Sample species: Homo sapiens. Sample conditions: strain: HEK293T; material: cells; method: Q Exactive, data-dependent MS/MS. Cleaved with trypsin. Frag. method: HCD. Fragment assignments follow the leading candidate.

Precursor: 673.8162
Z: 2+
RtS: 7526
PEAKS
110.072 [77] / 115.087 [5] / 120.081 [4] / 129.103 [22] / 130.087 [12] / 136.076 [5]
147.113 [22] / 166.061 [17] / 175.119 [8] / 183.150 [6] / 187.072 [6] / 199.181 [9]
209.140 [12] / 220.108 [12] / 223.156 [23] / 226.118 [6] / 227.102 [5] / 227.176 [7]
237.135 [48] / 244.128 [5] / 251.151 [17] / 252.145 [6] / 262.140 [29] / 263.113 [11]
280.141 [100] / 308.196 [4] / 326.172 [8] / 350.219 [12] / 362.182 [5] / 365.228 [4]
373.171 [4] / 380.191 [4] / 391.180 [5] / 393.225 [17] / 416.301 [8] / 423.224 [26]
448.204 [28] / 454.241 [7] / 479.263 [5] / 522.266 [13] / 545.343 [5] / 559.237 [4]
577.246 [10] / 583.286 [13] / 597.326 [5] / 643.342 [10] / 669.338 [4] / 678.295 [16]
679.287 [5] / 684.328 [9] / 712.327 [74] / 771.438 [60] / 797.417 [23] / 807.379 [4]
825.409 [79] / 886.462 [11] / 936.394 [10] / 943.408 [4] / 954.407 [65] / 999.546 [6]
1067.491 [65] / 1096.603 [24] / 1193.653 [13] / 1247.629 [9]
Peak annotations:
immonium H: 110.072
a1: 115.087
immonium F: 120.081
y1-H2O: 129.103
y1-NH3: 130.087
y1: 147.113
int EG: 187.072
int HI-CO: 223.156
y2-H2O: 244.128
int HI: 251.151
a2: 252.145
y2: 262.140
b2: 280.141
int HIE-H2O: 362.182
a3: 365.228
y3-H2O: 373.171
int HIE: 380.191
y3: 391.180
b3: 393.225
y4: 448.204
b4: 522.266
y5-H2O: 559.237
y5: 577.246
b5: 669.338
y6: 678.295
y8-H2O: 936.394
y8: 954.407
y9: 1067.491
Putative IDs:
* [Carbamyl]-VHIEFTEGEDK (99%)
PTMs: carbamylation on the N-terminus
Theoretical neutral mass: 1345.6150 Da
Matched intensity: 51%
From protein: Vigilin (HDLBP, Q00341)
Residues: 397-407
Organism: Homo sapiens
Precursor neutral mass: 1345.618 Da
Order taken from the database: V1-H2
Looks chimeric with: RAPEEELPPLDPEEIRK, 3+, precursor 673.36. Ions: y3 416.301, b4 454.241, y4 545.343, b5 583.286, b6 712.327, y6 771.438, b7 825.409, y7 886.462, y8 999.546, y9 1096.603, y10 1193.653, b11 1247.629